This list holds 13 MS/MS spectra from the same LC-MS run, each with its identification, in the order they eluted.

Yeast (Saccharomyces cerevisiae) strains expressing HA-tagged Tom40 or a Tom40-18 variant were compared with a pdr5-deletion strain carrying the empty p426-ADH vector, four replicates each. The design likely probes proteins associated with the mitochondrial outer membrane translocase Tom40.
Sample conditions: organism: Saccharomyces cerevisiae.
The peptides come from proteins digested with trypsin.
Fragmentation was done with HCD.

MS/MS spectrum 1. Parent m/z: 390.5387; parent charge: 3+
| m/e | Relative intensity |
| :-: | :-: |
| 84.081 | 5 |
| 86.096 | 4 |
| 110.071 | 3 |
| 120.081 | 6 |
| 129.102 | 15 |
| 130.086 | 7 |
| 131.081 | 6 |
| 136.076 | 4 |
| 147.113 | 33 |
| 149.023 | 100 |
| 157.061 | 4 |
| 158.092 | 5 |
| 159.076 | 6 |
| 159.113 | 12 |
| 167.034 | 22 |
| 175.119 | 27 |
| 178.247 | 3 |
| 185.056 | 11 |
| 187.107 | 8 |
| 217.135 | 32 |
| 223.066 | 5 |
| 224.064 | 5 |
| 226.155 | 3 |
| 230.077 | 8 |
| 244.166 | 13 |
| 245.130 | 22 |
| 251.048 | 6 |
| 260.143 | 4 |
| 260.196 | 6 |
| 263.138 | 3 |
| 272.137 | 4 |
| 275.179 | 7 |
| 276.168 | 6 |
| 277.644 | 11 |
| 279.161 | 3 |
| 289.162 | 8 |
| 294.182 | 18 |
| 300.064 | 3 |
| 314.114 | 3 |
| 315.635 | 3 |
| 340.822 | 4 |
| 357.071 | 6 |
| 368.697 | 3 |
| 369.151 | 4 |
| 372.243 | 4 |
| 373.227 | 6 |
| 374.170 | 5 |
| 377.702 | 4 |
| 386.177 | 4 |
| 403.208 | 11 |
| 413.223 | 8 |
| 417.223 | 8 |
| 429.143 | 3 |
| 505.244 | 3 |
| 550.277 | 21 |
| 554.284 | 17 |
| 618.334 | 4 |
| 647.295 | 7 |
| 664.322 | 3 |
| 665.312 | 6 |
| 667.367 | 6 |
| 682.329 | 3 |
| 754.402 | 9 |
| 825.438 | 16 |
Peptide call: ASSVASIHNQR
Probability: 98%
Order taken from the database: A1-S2, S3-V4, N9-Q10
Interpreted peaks:
175.12  y1
554.28  y4
825.44  y7
277.64  y4^2
754.40  y6
417.22  y3
413.22  y7^2
131.08  a2
159.08  b2
667.37  y5
158.09  y1-NH3
86.10  imm L/I
377.70  y6^2
110.07  imm H
368.70  y6-H2O^2

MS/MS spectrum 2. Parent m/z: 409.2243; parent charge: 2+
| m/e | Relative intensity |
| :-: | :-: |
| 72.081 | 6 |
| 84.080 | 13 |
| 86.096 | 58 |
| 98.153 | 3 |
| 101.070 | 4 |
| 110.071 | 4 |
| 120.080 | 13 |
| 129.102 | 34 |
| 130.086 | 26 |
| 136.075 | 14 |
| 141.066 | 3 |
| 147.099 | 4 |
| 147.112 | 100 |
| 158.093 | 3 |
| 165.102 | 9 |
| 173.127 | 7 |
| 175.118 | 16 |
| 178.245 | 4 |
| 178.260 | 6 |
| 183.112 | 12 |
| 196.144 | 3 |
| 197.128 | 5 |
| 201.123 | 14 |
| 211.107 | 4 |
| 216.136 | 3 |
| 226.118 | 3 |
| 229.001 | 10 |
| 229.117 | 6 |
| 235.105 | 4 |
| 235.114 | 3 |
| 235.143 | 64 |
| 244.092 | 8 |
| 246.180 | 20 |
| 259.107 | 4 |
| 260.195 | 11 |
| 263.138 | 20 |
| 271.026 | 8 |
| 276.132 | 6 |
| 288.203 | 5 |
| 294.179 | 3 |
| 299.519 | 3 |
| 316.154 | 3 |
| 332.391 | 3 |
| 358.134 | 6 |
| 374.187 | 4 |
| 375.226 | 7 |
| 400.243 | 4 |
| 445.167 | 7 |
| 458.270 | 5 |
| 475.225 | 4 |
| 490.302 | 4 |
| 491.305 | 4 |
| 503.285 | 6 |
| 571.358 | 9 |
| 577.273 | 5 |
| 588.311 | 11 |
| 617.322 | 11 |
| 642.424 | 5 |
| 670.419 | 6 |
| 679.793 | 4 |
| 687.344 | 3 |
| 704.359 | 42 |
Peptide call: ISNQDLK
Probability: 99%
Order taken from the database: none
Interpreted peaks:
147.11  y1
86.10  imm L/I
704.36  y6
129.10  y1-H2O
130.09  y1-NH3
201.12  b2
84.08  imm K-NH3
183.11  b2-H2O
617.32  y5
260.20  y2
244.09  internal QD
445.17  internal SNQD
173.13  a2
375.23  y3
358.13  internal NQD
229.12  internal DL
503.29  y4
101.07  imm Q
687.34  y6-NH3

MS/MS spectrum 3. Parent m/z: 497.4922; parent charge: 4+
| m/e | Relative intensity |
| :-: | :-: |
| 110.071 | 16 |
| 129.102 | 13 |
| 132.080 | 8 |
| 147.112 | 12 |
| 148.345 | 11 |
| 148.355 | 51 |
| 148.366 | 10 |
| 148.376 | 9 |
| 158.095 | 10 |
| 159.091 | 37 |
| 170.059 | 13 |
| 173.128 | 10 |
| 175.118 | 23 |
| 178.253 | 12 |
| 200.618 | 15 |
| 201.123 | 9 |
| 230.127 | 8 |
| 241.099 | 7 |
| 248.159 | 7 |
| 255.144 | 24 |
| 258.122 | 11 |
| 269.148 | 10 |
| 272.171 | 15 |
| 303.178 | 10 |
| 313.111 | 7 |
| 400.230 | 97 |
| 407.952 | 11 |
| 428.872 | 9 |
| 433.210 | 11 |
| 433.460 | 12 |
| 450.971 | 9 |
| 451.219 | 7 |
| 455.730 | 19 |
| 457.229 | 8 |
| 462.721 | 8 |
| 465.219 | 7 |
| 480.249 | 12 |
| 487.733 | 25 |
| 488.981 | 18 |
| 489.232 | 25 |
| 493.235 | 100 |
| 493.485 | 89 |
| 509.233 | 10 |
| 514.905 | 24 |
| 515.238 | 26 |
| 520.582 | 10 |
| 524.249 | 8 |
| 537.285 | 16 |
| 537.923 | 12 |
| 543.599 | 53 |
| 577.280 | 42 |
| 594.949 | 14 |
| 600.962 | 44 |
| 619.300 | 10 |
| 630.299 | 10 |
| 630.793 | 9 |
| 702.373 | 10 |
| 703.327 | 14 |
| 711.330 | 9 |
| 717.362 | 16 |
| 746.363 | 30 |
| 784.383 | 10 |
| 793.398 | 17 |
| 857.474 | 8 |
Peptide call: WATHGRPEQVNC[+71.0371]HPQR
Probability: 90%
Interpreted peaks:
493.24  precursor-NH3^4
400.23  y3
493.49  precursor-NH3^4+i
543.60  y13^3
600.96  y15^3
577.28  y14^3
159.09  imm W
746.36  y12^2
175.12  y1
537.29  y4
110.07  imm H
200.62  y3^2
433.46  y14^4+i
433.21  y14^4
407.95  y13^4
258.12  b2
269.15  y4^2
158.10  y1-NH3
303.18  y2
630.30  b11-NH3^2
711.33  y5
450.97  y15^4
630.79  y10-H2O^2
462.72  y7^2
230.13  a2
451.22  y15^4+i

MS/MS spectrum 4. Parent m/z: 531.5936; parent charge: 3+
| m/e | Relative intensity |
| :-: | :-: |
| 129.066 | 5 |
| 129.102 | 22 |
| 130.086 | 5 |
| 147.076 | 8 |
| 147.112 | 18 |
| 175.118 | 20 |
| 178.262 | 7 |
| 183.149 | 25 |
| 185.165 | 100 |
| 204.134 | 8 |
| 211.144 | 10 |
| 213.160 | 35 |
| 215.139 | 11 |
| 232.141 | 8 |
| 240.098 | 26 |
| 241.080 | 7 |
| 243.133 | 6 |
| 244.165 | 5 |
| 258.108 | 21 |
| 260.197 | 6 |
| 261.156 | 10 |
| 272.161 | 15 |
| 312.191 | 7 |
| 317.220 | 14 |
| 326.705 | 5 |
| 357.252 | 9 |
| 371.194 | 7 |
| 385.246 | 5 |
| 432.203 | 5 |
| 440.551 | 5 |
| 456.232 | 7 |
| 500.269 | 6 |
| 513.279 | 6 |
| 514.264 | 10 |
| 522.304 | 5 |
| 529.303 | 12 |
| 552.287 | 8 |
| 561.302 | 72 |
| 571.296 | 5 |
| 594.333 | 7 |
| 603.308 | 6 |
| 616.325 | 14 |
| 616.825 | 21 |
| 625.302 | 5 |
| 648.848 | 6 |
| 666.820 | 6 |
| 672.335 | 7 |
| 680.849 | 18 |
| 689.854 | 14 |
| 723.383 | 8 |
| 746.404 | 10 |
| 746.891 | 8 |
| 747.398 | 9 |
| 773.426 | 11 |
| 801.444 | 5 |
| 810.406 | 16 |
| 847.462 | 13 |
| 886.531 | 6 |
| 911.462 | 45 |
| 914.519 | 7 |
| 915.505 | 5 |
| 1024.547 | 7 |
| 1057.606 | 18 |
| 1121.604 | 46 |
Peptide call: SSVHVDEHVNIDNK
Probability: 90%
Order taken from the database: S1-V3, H4-D6, E7-V9, N10-D12
Interpreted peaks:
129.10  y1-H2O
147.11  y1
261.16  y2
147.08  a2
603.31  y5
666.82  b12^2
130.09  y1-NH3
440.55  y11^3
625.30  b6

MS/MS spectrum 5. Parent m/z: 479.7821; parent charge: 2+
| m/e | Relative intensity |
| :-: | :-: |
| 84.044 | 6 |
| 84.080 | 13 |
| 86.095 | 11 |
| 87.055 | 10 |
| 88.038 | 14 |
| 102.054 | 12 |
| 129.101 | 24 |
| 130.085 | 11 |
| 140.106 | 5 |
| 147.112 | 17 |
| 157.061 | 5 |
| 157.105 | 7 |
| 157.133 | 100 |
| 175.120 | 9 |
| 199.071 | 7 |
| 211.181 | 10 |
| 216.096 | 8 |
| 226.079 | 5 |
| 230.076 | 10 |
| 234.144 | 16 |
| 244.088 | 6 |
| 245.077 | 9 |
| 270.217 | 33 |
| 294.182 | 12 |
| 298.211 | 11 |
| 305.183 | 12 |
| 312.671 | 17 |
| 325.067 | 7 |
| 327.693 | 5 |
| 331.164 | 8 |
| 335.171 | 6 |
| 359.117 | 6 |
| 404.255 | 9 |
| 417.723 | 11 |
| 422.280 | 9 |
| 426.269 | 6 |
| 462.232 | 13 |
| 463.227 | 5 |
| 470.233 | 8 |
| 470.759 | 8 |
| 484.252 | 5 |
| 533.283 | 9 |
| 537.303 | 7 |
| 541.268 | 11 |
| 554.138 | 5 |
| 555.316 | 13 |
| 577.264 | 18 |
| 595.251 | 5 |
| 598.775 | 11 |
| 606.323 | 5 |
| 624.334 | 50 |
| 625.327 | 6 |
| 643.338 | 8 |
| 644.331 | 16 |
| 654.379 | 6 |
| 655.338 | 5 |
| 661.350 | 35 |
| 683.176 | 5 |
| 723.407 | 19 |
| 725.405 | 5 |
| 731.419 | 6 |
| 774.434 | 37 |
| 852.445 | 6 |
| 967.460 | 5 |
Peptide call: AILQEKEK
Probability: 99%
Order taken from the database: A1-I2, K6-E7
Interpreted peaks:
157.13  a2
774.43  y6
661.35  y5
270.22  a3
129.10  y1-H2O
147.11  y1
644.33  y5-NH3
555.32  b5
84.08  imm K-NH3
102.05  imm E
298.21  b3
86.10  imm L/I
130.09  y1-NH3
533.28  y4
404.26  y3
643.34  y5-H2O
537.30  b5-H2O
84.04  imm E-H2O
426.27  b4

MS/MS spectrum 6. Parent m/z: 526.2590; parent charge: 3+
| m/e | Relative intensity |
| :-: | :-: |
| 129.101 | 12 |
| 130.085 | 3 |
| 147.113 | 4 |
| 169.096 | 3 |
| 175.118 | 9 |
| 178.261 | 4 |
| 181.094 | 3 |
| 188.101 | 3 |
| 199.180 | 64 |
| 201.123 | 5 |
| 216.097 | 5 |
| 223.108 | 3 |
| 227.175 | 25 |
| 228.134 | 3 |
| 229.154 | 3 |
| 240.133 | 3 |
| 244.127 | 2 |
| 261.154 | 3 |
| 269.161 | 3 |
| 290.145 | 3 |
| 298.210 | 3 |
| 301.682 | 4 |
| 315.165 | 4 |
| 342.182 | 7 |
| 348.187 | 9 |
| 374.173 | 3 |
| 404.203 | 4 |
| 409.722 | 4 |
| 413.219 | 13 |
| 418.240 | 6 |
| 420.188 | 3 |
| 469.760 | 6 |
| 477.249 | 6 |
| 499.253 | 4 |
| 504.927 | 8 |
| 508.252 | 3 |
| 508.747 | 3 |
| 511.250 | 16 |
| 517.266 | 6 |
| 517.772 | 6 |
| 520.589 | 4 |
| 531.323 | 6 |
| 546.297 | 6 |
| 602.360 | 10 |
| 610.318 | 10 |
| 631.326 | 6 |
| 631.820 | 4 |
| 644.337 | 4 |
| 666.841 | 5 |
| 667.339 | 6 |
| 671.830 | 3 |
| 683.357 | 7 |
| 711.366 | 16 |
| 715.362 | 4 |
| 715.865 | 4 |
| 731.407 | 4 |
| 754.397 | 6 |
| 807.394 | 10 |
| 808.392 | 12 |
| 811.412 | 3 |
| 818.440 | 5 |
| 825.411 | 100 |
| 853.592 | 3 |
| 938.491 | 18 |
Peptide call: M[Oxidation]PADLTNSEALKDR
Probability: 90%
Order taken from the database: D4-L5, T6-N7
Interpreted peaks:
602.36  y5
175.12  y1
504.93  precursor-CH4SO^3
517.77  y9^2+i
631.33  y11^2
517.27  y9^2
477.25  y13^3
667.34  y12^2+i
531.32  y4
418.24  y3
818.44  y7
666.84  y12^2
409.72  y7^2
520.59  precursor-NH3^3
731.41  y6
715.87  y13^2+i
715.36  y13^2
301.68  y5^2
290.15  y2
508.75  y9-NH3^2

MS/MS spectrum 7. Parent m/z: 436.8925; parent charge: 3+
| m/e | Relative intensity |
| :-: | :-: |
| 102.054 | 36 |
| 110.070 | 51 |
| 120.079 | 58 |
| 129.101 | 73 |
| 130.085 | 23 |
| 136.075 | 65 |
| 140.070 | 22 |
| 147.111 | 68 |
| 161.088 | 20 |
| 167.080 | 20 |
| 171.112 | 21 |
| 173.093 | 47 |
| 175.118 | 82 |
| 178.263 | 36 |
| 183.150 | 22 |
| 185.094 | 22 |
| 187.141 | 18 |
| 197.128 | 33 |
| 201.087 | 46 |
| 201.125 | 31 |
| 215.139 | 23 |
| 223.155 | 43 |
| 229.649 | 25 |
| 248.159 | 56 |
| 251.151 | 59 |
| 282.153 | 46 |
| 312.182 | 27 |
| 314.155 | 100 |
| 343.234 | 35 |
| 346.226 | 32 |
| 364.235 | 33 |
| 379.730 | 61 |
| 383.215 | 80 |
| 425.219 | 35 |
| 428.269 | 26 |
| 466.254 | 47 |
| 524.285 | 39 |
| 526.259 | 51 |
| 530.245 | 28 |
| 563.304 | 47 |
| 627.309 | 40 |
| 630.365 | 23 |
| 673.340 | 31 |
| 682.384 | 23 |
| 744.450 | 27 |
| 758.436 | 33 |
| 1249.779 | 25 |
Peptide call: HLIFGNPM[Oxidation]AHR
Probability: 99%
Order taken from the database: H1-L2, F4-N6
Interpreted peaks:
314.16  y5^2
175.12  y1
383.22  y3
251.15  b2
120.08  imm F
110.07  imm H
563.30  y5-CH4SO
466.25  y4-CH4SO
223.16  a2
627.31  y5
364.24  b3
346.23  b3-H2O
530.25  y4
312.18  y2

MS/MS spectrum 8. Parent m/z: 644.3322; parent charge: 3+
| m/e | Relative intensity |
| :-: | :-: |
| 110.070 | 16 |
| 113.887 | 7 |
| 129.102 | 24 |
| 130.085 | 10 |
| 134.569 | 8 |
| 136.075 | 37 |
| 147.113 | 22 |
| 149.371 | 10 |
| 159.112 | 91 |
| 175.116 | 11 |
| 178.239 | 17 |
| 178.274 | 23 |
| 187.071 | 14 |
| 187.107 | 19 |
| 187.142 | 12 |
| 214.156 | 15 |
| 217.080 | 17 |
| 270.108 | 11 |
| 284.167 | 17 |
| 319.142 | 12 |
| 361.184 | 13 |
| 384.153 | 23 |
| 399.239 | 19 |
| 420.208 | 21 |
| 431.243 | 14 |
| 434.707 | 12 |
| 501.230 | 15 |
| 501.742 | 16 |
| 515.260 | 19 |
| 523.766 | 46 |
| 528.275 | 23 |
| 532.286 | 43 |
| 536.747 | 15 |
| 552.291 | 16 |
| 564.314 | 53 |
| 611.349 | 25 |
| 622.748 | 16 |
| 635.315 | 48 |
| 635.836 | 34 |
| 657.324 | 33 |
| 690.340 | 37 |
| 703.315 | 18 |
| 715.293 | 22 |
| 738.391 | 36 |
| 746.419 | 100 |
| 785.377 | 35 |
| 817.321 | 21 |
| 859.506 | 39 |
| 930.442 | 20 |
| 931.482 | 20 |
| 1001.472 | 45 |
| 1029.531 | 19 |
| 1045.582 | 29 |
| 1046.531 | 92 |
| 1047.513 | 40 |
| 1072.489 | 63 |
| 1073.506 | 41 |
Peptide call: KGNVEEQTDALTITHFK
Probability: 99%
Order taken from the database: K1-V4, T12-I13, H15-F16
Interpreted peaks:
746.42  y6
1072.49  b10
1001.47  b9
532.29  y4
859.51  y7
785.38  b7
657.32  b6
1045.58  y9
129.10  y1-H2O
528.28  b5
147.11  y1
399.24  b4
515.26  y4-NH3
110.07  imm H
536.75  b10^2
501.23  b9^2
431.24  y3
434.71  b8-H2O^2
130.09  y1-NH3

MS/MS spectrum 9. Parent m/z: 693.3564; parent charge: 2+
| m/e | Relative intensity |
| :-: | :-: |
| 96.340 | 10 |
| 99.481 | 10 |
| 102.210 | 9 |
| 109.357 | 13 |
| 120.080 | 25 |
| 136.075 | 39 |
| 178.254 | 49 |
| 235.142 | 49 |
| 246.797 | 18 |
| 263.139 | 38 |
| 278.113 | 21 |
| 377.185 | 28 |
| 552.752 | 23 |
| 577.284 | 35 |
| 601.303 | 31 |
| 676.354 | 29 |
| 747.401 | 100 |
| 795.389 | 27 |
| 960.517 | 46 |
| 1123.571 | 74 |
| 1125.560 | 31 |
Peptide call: VYYNVAVESVSR
Probability: 90%
Order taken from the database: V1-Y2, N4-V5, E8-R12
Interpreted peaks:
747.40  y7
1123.57  y10
235.14  a2
960.52  y9
136.08  imm Y
263.14  b2
577.28  y5
676.35  y6
278.11  internal YN

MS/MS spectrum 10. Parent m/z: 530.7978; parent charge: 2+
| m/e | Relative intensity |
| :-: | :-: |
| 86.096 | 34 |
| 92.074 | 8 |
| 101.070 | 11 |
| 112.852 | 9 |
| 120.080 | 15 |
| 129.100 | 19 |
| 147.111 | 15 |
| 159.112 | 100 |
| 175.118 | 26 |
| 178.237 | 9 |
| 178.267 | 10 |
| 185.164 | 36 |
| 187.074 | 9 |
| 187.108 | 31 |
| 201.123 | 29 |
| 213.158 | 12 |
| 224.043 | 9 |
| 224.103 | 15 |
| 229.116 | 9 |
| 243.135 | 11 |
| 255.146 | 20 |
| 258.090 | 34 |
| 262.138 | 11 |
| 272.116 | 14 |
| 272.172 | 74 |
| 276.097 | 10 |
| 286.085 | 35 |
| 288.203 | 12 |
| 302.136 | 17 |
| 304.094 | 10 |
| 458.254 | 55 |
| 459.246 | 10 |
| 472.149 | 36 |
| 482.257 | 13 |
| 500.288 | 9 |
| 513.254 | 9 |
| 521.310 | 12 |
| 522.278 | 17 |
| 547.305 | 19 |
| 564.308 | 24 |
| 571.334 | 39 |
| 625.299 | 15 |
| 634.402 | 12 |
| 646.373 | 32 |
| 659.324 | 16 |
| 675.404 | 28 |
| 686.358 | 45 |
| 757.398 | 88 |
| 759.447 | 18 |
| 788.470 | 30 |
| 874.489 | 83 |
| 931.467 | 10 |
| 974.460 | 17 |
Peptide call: SVDIVTAIDK
Probability: 99%
Order taken from the database: S1-V2, T6-A7
Interpreted peaks:
159.11  a2
874.49  y8
686.36  b7
86.10  imm L/I
646.37  y6
187.11  b2
129.10  y1-H2O
547.31  y5
759.45  y7
522.28  precursor-NH3^2
302.14  b3
147.11  y1
262.14  y2

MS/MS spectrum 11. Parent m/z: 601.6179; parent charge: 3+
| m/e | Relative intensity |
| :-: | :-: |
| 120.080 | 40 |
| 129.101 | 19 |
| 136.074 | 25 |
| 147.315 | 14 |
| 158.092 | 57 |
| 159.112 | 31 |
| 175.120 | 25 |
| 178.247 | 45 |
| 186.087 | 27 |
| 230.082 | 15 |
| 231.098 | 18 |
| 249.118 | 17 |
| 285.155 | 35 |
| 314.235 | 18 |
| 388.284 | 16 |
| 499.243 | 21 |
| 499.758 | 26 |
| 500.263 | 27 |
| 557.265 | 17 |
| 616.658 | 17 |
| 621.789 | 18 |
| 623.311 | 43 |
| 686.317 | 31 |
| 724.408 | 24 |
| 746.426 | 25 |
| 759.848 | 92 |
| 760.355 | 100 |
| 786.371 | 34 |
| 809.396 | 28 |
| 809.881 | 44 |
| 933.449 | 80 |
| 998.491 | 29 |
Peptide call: NAVFEEDHDEMVIVR
Probability: 99%
Order taken from the database: N1-A2, H8-D9, E10-V14
Interpreted peaks:
760.36  y12^2+i
759.85  y12^2
158.09  a2
120.08  imm F
285.16  b3
686.32  y11^2
998.49  y8
809.40  y13^2
186.09  b2
500.26  y8^2+i
499.76  y8^2
175.12  y1
746.43  y6
621.79  y10^2
557.27  y9^2

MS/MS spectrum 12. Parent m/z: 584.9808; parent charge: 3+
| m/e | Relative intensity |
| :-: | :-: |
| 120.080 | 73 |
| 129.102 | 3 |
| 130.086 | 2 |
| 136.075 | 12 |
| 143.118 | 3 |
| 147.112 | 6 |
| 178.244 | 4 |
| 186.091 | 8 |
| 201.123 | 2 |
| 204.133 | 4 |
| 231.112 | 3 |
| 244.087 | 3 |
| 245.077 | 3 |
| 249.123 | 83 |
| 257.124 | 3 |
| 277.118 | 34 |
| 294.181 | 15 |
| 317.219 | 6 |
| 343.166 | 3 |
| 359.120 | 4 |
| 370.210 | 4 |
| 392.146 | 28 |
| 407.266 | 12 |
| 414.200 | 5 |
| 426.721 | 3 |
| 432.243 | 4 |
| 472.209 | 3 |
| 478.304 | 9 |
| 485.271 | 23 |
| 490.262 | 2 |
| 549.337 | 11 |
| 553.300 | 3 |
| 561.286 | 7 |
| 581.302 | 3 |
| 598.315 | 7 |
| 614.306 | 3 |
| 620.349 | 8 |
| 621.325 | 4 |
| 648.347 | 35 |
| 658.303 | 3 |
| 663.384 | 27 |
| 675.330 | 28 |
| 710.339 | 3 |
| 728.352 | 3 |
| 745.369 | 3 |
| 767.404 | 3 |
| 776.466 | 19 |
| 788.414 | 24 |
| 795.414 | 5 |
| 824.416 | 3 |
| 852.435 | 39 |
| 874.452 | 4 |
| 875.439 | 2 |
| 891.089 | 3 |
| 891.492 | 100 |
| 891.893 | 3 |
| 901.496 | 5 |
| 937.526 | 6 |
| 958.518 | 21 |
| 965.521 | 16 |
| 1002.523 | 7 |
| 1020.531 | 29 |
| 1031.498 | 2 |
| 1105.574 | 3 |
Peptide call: RVTQYFGLLNEDLGK
Probability: 99%
Order taken from the database: R1-Y5
Interpreted peaks:
120.08  b2-NH3^2
852.44  b7
648.35  b5
675.33  y6
788.41  y7
958.52  y9
965.52  b8
136.08  imm Y
620.35  a5
561.29  y5
147.11  y1
937.53  a8
317.22  y3
795.41  b6
901.50  y8
204.13  y2
432.24  y4
359.12  internal NED
658.30  y6-NH3
129.10  y1-H2O
426.72  b7^2
553.30  y10^2
130.09  y1-NH3

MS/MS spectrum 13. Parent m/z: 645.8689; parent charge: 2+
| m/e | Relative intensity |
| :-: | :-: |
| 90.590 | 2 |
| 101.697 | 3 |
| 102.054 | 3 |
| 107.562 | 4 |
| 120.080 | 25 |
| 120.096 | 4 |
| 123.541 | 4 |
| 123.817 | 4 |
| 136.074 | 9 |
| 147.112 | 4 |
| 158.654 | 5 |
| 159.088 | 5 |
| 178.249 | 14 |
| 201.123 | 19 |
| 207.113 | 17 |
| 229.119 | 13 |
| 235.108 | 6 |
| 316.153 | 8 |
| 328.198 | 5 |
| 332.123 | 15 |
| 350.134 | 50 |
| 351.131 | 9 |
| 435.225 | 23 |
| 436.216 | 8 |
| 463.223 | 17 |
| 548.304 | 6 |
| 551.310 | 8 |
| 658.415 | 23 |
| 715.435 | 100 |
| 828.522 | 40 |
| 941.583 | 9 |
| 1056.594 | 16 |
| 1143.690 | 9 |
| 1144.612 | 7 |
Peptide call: FSDLIGPSTLIK
Probability: 99%
Order taken from the database: F1-S2, P7-I11
Interpreted peaks:
715.44  y7
350.13  b3
828.52  y8
120.08  imm F
435.23  a4
658.42  y6
201.12  internal DL-CO
463.22  b4
207.11  a2
332.12  b3-H2O
229.12  internal DL
316.15  internal SDL
1144.61  b11
235.11  b2
147.11  y1